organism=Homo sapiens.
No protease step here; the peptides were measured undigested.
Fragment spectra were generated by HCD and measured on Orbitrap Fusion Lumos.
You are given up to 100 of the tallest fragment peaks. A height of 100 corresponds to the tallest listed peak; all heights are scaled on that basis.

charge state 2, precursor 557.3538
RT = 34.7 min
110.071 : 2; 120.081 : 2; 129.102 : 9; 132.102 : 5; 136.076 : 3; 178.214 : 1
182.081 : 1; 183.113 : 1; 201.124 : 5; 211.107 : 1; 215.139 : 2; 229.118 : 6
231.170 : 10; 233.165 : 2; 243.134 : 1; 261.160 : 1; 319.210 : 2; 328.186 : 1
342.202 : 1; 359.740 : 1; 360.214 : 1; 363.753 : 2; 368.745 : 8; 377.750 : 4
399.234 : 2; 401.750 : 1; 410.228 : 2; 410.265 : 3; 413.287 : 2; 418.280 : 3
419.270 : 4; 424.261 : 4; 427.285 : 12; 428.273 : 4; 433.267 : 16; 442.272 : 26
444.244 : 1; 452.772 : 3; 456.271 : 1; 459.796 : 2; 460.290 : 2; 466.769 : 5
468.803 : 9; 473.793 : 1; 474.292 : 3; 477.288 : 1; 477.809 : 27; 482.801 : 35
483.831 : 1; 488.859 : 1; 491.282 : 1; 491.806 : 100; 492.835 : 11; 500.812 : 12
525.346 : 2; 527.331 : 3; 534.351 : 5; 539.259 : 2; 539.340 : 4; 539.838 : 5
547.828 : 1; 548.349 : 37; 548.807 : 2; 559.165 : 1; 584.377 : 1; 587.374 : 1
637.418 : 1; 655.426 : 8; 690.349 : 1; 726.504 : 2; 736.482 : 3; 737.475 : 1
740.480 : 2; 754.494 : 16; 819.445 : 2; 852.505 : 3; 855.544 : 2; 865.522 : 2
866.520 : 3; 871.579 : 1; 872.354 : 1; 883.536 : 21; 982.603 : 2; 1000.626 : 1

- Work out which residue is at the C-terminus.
  Leucine or isoleucine, L/I.

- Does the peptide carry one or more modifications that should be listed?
  No.

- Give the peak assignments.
  132.102,y1 +L
231.170,y2 +V
360.214,y3 +E
587.374,y5 +KV
871.579,y7 +RK
492.835,y8²⁺ +L
243.134,b2 +EL
399.234,b3 +R
527.331,b4 +K
655.426,b5 +K
754.494,b6 +V
377.750,b6²⁺
883.536,b7 +E
442.272,b7²⁺
982.603,b8 +V
491.806,b8²⁺
342.202,y3-H2O
427.285,y7-H2O²⁺
483.831,y8-H2O²⁺
637.418,b5-H2O
319.210,b5-H2O²⁺
736.482,b6-H2O
737.475,b6-NH3
368.745,b6-H2O²⁺
865.522,b7-H2O
433.267,b7-H2O²⁺
482.801,b8-H2O²⁺
215.139,a2
726.504,a6
855.544,a7
548.349,precursor-H2O²⁺
201.124,int VE-CO
211.107,int VE-H2O
229.118,int VE
328.186,int VEV
866.520,b7-H2O+i

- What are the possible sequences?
  ELRKKVEVL
Estimated probability: 99%
Alternative assignments: none